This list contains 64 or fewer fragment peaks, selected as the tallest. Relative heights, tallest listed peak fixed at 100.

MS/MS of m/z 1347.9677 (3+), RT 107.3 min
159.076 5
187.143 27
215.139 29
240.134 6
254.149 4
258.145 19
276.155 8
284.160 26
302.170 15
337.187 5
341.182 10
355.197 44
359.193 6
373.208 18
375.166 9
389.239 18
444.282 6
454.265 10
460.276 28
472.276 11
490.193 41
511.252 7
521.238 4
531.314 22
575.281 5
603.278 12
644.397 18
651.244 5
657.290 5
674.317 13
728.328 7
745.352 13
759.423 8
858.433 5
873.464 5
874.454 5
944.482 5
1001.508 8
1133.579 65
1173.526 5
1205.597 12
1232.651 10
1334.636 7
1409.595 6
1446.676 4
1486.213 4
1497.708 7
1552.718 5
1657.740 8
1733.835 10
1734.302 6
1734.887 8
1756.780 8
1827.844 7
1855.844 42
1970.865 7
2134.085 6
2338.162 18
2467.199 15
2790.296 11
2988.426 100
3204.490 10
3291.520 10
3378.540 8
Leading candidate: unknown

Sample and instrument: enzyme=trypsin. Recorded on Orbitrap Fusion Lumos.